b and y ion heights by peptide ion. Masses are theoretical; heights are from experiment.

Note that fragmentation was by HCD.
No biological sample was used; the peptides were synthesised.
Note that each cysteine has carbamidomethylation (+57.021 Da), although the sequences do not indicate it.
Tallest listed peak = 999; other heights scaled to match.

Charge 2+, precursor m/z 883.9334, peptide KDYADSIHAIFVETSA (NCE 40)
(177.087) 255 (y2)
(244.129) 147 (b2)
(278.135) 46 (y3)
(407.193) 40 (b3)
(465.719) 999 (b8++)
(478.230) 50 (b4)
(501.238) 709 (b9++)
(544.293) 40 (y10++)
(557.780) 151 (b10++)
(593.257) 94 (b5)
(631.314) 53 (b11++)
(680.289) 48 (b6)
(793.373) 423 (b7)
(930.432) 69 (b8)
(1001.469) 155 (b9)
(1114.553) 77 (b10)
(1261.621) 39 (b11)

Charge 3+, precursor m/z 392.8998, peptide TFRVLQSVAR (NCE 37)
(175.119) 999 (y1)
(203.116) 41 (b3++)
(246.156) 395 (y2)
(249.123) 81 (b2)
(345.224) 491 (y3)
(405.224) 651 (b3)
(432.257) 849 (y4)
(464.788) 170 (y8++)
(504.293) 259 (b4)
(538.322) 171 (y9++)
(560.315) 245 (y5)
(617.377) 235 (b5)
(673.399) 76 (y6)
(745.436) 29 (b6)
(772.468) 73 (y7)

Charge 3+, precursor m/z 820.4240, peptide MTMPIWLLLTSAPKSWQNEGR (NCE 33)
(175.119) 68 (y1)
(232.140) 228 (y2)
(233.095) 804 (b2)
(364.136) 63 (b3)
(461.189) 61 (b4)
(475.226) 94 (y4)
(551.275) 277 (y9++)
(586.794) 56 (y10++)
(603.284) 88 (y5)
(630.310) 119 (y11++)
(680.834) 236 (y12++)
(737.376) 343 (y13++)
(789.364) 113 (y6)
(793.918) 458 (y14++)
(850.460) 346 (y15++)
(876.396) 244 (y7)
(943.500) 617 (y16++)
(1000.042) 134 (y17++)
(1004.491) 69 (y8)
(1048.568) 499 (y18++)
(1101.544) 999 (y9)
(1114.088) 54 (y19++)
(1172.581) 300 (y10)
(1259.613) 402 (y11)
(1360.660) 447 (y12)
(1473.745) 243 (y13)
(1586.828) 112 (y14)
(1699.913) 45 (y15)

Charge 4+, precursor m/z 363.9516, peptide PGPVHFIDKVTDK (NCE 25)
(147.113) 154 (y1)
(155.081) 59 (b2)
(231.632) 14 (y4++)
(244.634) 68 (b5++)
(262.140) 51 (y2)
(295.679) 23 (y5++)
(318.169) 13 (b6++)
(351.203) 49 (b4)
(353.193) 18 (y6++)
(363.187) 178 (y3)
(364.206) 999 (b10+++)
(368.201) 25 (y9+++)
(409.735) 45 (y7++)
(432.224) 28 (b8++)
(433.575) 54 (y11+++)
(436.231) 15 (b12+++)
(452.582) 117 (y12+++)
(462.256) 82 (y4)
(483.269) 44 (y8++)
(488.262) 60 (b5)
(496.272) 19 (b9++)
(551.798) 70 (y9++)
(590.351) 13 (y5)
(601.332) 18 (y10++)
(635.330) 18 (b6)
(705.378) 45 (y6)
(748.414) 12 (b7)
(818.462) 14 (y7)
(863.441) 24 (b8)
(965.530) 13 (y8)

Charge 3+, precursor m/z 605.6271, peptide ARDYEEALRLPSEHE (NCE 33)
(148.060) 85 (y1)
(228.146) 15 (b2)
(251.101) 4 (y4++)
(285.119) 194 (y2)
(299.627) 5 (y5++)
(318.143) 5 (b5++)
(343.172) 28 (b3)
(414.162) 12 (y3)
(418.183) 8 (b7++)
(474.725) 5 (b8++)
(501.194) 10 (y4)
(506.236) 6 (b4)
(526.280) 60 (y9++)
(552.775) 90 (b9++)
(590.801) 36 (y10++)
(598.247) 49 (y5)
(609.317) 52 (b10++)
(635.278) 47 (b5)
(655.323) 31 (y11++)
(657.844) 13 (b11++)
(701.360) 113 (b12++)
(711.331) 20 (y6)
(736.854) 25 (y12++)
(764.321) 50 (b6)
(765.881) 999 (b13++)
(794.368) 27 (y13++)
(834.410) 51 (b14++)
(835.358) 37 (b7)
(948.442) 11 (b8)

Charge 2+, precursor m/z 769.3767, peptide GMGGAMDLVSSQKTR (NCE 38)
(175.119) 193 (y1)
(189.069) 112 (b2)
(246.091) 81 (b3)
(276.167) 115 (y2)
(303.112) 36 (b4)
(374.149) 89 (b5)
(403.230) 25 (y7++)
(404.262) 106 (y3)
(459.772) 28 (y8++)
(505.190) 9 (b6)
(517.285) 21 (y9++)
(532.320) 77 (y4)
(582.806) 37 (y10++)
(618.324) 11 (y11++)
(619.352) 212 (y5)
(620.217) 24 (b7)
(675.346) 23 (y13++)
(706.384) 999 (y6)
(733.301) 11 (b8)
(805.453) 739 (y7)
(918.537) 601 (y8)
(1033.564) 655 (y9)
(1164.604) 435 (y10)
(1235.641) 84 (y11)
(1292.663) 61 (y12)
(1349.684) 193 (y13)

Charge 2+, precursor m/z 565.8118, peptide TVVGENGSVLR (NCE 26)
(175.119) 55 (y1)
(201.123) 597 (b2)
(288.203) 22 (y2)
(300.192) 99 (b3)
(357.213) 19 (b4)
(387.271) 16 (y3)
(387.709) 14 (y7++)
(465.754) 638 (y9++)
(474.303) 22 (y4)
(531.325) 93 (y5)
(645.368) 150 (y6)
(774.410) 91 (y7)
(831.432) 704 (y8)
(930.500) 999 (y9)